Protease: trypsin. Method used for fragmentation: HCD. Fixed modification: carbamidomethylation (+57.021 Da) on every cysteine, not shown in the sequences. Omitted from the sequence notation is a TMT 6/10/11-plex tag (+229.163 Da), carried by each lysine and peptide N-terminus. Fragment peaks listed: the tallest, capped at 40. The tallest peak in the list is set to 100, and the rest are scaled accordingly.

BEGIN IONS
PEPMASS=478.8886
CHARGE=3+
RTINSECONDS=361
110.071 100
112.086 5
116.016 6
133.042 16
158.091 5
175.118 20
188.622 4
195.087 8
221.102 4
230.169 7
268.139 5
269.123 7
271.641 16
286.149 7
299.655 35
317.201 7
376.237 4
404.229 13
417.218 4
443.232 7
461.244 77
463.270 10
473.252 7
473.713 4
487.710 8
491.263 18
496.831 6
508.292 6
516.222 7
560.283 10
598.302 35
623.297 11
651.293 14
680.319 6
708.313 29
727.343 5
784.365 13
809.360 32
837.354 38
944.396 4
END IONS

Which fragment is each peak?
175.118: y_1; 461.244: y_4; 598.302: y_5; 299.655: y_5^2+; 727.343: y_6; 784.365: y_7; 944.396: y_8; 317.201: b_1; 404.229: b_2; 491.263: b_3; 651.293: b_4; 708.313: b_5; 837.354: b_6; 487.710: b_7^2+; 516.222: b_8^2+; 158.091: y_1-NH3; 286.149: y_2-NH3; 443.232: y_4-H2O; 473.252: b_3-H2O; 376.237: a_2; 463.270: a_3; 623.297: a_4; 680.319: a_5; 809.360: a_6; 195.087: HG internal; 110.071: imm. H; 112.086: imm. R-NH3; 133.042: imm. C(cam); 230.169: intact tag

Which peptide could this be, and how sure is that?
SSSCGEHGTQR
Assignment confidence: secure